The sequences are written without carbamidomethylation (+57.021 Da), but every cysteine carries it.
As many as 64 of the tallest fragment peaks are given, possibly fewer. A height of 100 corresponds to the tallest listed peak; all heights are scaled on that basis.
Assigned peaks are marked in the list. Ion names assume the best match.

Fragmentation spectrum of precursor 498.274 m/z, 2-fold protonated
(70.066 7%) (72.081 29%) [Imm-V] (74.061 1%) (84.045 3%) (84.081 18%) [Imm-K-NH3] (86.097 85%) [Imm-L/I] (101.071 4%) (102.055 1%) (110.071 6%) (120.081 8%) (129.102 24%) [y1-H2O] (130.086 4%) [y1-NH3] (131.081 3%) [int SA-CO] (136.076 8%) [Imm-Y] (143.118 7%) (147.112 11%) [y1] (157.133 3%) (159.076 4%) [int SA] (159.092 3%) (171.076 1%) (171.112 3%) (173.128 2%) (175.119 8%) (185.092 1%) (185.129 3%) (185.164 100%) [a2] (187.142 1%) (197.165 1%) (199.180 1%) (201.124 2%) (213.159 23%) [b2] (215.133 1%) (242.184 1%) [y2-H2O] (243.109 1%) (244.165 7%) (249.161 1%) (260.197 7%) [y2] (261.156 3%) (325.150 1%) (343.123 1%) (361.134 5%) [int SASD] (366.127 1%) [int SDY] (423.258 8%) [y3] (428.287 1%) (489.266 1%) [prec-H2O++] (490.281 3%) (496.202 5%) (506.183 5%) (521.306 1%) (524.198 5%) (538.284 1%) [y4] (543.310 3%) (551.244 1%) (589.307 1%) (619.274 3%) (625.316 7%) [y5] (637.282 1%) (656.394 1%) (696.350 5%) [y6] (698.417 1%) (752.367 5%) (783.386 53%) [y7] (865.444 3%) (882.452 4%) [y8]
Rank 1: LVSASDYLK [almost certain]
Monoisotopic mass: 994.5335 Da
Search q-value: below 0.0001
Protein's organism: Nasonia vitripennis
Residues the ladder does not order: none

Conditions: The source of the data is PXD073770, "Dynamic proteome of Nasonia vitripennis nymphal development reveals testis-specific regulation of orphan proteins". Sample from Nasonia vitripennis. Protein digestion was performed with trypsin. What were the spectra measured on? Q Exactive HF.